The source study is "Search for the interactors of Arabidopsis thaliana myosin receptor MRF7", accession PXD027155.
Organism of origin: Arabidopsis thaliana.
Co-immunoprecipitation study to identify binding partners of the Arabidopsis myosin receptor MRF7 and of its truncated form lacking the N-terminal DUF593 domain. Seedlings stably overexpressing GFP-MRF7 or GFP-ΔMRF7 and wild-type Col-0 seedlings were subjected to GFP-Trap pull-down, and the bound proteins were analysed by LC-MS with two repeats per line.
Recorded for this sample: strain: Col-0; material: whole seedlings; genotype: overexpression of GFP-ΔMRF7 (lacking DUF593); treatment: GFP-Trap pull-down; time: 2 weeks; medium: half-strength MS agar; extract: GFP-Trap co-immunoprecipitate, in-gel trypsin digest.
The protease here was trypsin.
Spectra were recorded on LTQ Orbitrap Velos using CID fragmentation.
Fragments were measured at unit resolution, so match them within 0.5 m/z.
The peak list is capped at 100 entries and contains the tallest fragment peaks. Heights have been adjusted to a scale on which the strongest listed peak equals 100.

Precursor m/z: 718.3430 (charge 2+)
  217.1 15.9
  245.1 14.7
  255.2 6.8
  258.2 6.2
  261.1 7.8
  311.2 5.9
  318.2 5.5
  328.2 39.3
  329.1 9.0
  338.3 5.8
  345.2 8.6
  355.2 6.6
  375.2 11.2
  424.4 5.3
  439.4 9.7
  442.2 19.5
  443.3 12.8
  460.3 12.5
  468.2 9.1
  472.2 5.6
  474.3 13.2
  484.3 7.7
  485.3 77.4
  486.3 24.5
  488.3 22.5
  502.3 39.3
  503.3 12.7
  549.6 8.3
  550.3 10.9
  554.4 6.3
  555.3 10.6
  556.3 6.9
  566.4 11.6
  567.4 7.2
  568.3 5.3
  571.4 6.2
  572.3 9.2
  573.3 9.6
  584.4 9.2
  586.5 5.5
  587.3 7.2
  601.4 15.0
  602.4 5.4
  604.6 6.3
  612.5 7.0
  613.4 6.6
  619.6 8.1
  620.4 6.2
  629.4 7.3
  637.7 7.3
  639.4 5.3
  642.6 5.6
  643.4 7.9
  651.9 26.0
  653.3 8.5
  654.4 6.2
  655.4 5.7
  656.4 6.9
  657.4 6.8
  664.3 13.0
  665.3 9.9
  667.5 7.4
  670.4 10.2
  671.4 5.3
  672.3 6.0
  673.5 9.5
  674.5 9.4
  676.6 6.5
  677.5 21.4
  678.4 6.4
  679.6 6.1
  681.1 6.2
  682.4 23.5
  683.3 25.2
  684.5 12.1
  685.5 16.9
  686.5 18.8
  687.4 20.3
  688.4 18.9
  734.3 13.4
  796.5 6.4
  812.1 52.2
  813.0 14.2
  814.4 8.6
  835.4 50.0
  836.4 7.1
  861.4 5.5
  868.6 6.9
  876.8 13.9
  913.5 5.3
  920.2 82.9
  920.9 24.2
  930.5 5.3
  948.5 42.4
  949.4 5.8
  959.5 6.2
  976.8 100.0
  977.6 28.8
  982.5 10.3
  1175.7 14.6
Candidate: LM(+15.99)NIITGGNKDED
Estimated confidence: 99%
Other contenders: -
Mods: oxidation on M2; Bond coverage: 5 of 12; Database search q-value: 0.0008; Measured neutral mass: 1434.671 Da; Order taken from the database: L1-M2, G7-D13
Assignments:
* 261.1 = b2
* 375.2 = b3
* 460.3 = a4
* 488.3 = b4
* 573.3 = a5
* 584.4 = b5-NH3
* 601.4 = b5
* 602.4 = b5 isotope
* 734.3 = y7
* 835.4 = y8
* 836.4 = y8 isotope
* 913.5 = b9-NH3
* 948.5 = y9
* 949.4 = y9 isotope
* 1175.7 = y11